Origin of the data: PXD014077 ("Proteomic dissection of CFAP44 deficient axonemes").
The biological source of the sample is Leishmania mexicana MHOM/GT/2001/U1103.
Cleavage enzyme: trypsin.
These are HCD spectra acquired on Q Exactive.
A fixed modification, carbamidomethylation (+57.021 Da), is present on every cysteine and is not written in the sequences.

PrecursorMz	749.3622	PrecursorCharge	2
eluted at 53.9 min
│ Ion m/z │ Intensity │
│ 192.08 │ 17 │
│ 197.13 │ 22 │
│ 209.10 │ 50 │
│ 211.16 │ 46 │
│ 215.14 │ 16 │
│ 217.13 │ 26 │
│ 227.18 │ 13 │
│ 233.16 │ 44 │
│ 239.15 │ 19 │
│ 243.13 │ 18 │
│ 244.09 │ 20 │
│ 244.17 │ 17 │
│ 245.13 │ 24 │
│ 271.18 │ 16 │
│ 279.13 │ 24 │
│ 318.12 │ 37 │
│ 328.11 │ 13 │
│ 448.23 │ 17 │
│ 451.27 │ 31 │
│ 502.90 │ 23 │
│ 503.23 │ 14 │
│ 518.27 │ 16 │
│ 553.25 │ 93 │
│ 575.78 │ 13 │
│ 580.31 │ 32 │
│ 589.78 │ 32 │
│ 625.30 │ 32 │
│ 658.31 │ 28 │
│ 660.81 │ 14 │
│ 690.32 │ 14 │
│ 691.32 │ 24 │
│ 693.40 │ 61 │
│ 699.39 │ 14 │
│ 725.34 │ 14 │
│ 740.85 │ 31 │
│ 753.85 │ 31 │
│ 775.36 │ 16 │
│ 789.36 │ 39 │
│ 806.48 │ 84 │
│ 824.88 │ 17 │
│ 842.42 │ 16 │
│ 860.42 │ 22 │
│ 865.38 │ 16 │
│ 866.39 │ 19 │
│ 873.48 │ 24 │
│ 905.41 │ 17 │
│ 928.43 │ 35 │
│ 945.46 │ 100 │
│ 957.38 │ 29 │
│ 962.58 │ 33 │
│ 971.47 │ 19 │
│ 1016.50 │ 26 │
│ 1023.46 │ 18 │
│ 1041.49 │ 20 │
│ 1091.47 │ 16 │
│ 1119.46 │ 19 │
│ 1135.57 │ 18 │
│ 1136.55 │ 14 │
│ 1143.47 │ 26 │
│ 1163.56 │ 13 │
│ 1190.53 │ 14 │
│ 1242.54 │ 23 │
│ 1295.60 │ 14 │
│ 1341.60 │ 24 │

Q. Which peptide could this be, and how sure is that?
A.
  RVVWSAMDAFCR	0.99

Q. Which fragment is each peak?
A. 239.15 -> b2-NH3, 318.12 -> y2-NH3, 553.25 -> y4, 699.39 -> b6, 740.85 -> prec-NH3 2+, 928.43 -> b8-NH3, 945.46 -> b8, 957.38 -> y8, 1016.50 -> b9, 1135.57 -> a10, 1143.47 -> y9, 1163.56 -> b10, 1242.54 -> y10, 1341.60 -> y11

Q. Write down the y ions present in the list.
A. y4, y8, y9, y10 and y11.

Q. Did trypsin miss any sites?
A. Missed cleavage count: 1; located after R1.

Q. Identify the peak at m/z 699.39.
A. m/z 699.39 is assigned as b6, that is, the first 6 residues (RVVWSA), charge 1+.